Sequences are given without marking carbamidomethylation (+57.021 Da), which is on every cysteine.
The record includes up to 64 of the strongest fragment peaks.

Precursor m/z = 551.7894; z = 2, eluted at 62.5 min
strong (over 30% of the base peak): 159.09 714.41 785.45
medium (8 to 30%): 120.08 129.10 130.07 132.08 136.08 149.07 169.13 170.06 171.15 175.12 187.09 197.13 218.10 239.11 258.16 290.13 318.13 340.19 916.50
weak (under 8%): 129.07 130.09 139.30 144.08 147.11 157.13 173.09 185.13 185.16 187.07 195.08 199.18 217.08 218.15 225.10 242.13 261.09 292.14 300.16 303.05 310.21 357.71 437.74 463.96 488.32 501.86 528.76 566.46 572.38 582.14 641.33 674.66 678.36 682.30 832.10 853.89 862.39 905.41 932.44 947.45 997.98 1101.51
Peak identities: y(1) +R at 175.12 | y(4) +LIS at 488.32 | y(6) +PE at 714.41 | y(6)^2 at 357.71 | y(7) +A at 785.45 | y(8) +M at 916.50 | b(2) +WM at 318.13 | a(2) at 290.13 | PEL internal at 340.19 | W immonium at 159.09
Proposed peptide: WMAPELISR (99%)
Mods: none
Elemental formula: C50H79N13O13S
Calculated monoisotopic mass: 1101.5641 Da
Precursor error: +0.1 ppm
Matched intensity: 37%
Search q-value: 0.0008
Residues whose order the peaks leave open: P4-E5, L6-S8

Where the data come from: The sample comes from Homo sapiens. The sample: strain: SMS-CTR; material: rhabdomyosarcoma cell line; genotype: HRAS Q61K mutant; extract: multiplexed kinase inhibitor bead enrichment. Proteolysis: trypsin. Acquisition: HCD on Q Exactive HF.